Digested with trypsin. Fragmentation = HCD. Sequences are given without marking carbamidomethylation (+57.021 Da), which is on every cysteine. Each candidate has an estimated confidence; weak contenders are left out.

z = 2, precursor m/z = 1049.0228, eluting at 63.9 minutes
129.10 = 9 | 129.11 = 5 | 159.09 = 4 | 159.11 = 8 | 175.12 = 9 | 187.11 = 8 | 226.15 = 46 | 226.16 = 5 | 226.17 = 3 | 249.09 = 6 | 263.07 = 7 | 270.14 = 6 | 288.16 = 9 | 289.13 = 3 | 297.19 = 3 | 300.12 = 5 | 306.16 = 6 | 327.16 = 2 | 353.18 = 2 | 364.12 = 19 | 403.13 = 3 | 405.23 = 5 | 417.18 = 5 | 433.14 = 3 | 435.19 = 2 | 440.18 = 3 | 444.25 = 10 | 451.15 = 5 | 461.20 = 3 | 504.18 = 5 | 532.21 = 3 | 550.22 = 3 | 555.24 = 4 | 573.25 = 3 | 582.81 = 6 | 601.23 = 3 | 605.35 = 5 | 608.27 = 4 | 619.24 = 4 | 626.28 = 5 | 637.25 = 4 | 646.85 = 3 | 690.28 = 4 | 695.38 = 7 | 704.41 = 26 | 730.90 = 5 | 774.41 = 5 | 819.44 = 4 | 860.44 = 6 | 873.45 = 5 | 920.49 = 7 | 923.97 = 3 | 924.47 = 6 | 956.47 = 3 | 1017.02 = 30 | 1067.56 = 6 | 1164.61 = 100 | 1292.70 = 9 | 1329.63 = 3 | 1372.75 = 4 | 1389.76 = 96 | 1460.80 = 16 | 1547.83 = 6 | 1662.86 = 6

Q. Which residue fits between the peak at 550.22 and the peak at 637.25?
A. For a gap of 87.03, the match is serine (S), with residue mass 87.03.

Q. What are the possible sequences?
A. SVTM(+15.99)DSAPKPFTDVSIVMR
P(correct): 0.99
Not ruled out: nothing close

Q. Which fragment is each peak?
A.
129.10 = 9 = ? | 129.11 = 5 = ? | 159.09 = 4 = ? | 159.11 = 8 = a2 | 175.12 = 9 = y1 | 187.11 = 8 = b2 | 226.15 = 46 = int PK | 226.16 = 5 = ? | 226.17 = 3 = ? | 249.09 = 6 = int TM(+15.99) | 263.07 = 7 = int M(+15.99)D | 270.14 = 6 = b3-H2O | 288.16 = 9 = b3 | 289.13 = 3 = y2-NH3 | 297.19 = 3 = int APK | 300.12 = 5 = ? | 306.16 = 6 = y2 | 327.16 = 2 = ? | 353.18 = 2 = ? | 364.12 = 19 = int TM(+15.99)D | 403.13 = 3 = ? | 405.23 = 5 = y3 | 417.18 = 5 = b4-H2O | 433.14 = 3 = ? | 435.19 = 2 = b4 | 440.18 = 3 = ? | 444.25 = 10 = ? | 451.15 = 5 = int TM(+15.99)DS | 461.20 = 3 = int PFTD | 504.18 = 5 = ? | 532.21 = 3 = b5-H2O | 550.22 = 3 = b5 | 555.24 = 4 = ? | 573.25 = 3 = b6-CH4SO | 582.81 = 6 = y10^2 | 601.23 = 3 = ? | 605.35 = 5 = y5 | 608.27 = 4 = ? | 619.24 = 4 = b6-H2O | 626.28 = 5 = ? | 637.25 = 4 = b6 | 646.85 = 3 = y11^2 | 690.28 = 4 = b7-H2O | 695.38 = 7 = y12^2 | 704.41 = 26 = y6 | 730.90 = 5 = y13^2 | 774.41 = 5 = y14^2 | 819.44 = 4 = y7 | 860.44 = 6 = ? | 873.45 = 5 = ? | 920.49 = 7 = y8 | 923.97 = 3 = ? | 924.47 = 6 = ? | 956.47 = 3 = ? | 1017.02 = 30 = precursor-CH4SO^2 | 1067.56 = 6 = y9 | 1164.61 = 100 = y10 | 1292.70 = 9 = y11 | 1329.63 = 3 = b13-CH4SO | 1372.75 = 4 = ? | 1389.76 = 96 = y12 | 1460.80 = 16 = y13 | 1547.83 = 6 = y14 | 1662.86 = 6 = y15

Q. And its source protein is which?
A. Intermembrane lipid transfer protein VPS13A (VPS13A, Q96RL7), residues 2673 to 2691.

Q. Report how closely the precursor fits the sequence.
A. m/z (calc) = 1049.0214; error = +1.4 ppm.